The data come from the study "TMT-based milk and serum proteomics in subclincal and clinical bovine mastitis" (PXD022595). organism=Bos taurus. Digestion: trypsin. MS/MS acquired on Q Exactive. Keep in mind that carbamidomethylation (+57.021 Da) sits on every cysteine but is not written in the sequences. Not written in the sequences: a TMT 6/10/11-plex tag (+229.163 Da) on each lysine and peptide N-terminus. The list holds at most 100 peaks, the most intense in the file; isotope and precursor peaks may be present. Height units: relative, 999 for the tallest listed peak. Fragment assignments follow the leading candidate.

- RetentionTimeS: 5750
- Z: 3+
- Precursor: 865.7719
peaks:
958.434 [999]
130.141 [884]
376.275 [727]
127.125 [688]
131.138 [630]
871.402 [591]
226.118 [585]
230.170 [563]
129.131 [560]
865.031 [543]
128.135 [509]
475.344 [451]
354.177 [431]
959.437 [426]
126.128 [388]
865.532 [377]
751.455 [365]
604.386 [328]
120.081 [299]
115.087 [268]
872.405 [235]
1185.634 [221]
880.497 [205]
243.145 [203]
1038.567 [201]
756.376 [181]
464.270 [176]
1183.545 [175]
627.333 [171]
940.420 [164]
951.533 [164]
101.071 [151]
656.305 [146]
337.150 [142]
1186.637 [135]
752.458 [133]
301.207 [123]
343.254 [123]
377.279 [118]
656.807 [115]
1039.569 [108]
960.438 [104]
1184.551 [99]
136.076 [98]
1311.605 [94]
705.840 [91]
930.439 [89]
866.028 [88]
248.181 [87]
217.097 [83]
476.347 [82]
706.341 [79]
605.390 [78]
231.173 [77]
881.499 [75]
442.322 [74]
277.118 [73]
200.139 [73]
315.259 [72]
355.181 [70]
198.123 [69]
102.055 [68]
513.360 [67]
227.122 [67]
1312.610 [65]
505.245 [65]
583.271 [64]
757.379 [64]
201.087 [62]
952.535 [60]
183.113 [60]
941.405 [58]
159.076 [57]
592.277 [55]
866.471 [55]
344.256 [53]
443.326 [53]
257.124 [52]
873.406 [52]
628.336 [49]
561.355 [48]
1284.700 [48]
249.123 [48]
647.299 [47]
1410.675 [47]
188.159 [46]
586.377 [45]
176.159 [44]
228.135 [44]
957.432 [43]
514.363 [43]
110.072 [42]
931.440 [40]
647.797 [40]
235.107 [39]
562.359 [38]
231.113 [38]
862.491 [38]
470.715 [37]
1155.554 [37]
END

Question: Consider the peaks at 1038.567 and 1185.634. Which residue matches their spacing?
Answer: The interval measures 147.067 and matches phenylalanine (F), residue mass 147.068.

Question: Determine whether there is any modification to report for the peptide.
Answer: No reportable modification.

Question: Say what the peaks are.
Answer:
958.434  b6
130.141  reporter ion
376.275  y1
127.125  reporter ion
131.138  reporter ion
871.402  b5
226.118  internal PQ
230.170  cleaved tag
129.131  reporter ion
128.135  reporter ion
475.344  y2
354.177  internal PQQ
959.437  b6 isotope
126.128  reporter ion
751.455  y4
604.386  y3
120.081  Imm-F
872.405  b5 isotope
1185.634  y8
880.497  y5
1038.567  y7
756.376  b4
464.270  b2
1183.545  b8
627.333  b3
940.420  b6-H2O
951.533  y6
101.071  Imm-Q
1186.637  y8 isotope
752.458  y4 isotope
301.207  b1
377.279  y1 isotope
1039.569  y7 isotope
960.438  b6 2nd isotope
1184.551  b8 isotope
136.076  Imm-Y
1311.605  b9
930.439  a6
217.097  internal FS-H2O
476.347  y2 isotope
605.390  y3 isotope
231.173  cleaved tag isotope
881.499  y5 isotope
277.118  internal EF
200.139  internal QV-CO
355.181  internal PQQ isotope
198.123  internal PQ-CO
102.055  Imm-E
227.122  internal PQ isotope
1312.610  b9 isotope
757.379  b4 isotope
201.087  internal AE
952.535  y6 isotope
159.076  internal SA
257.124  internal QQ
873.406  b5 2nd isotope
628.336  b3 isotope
1284.700  y9
249.123  internal EF-CO
1410.675  b10
586.377  y3-H2O
228.135  internal QV
931.440  a6 isotope
235.107  internal FS
862.491  y5-H2O
1155.554  a8

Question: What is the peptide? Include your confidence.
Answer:
* AYYEDSPQQVFSAEFEVK (99%)

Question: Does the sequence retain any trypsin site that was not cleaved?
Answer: None.

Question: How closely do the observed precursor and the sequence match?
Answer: The computed m/z is 865.7722; the error is therefore -0.3 ppm.

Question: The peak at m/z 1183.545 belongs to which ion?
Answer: It is b8 at m/z 1183.545: the first 8 residues (AYYEDSPQ), charge 1+.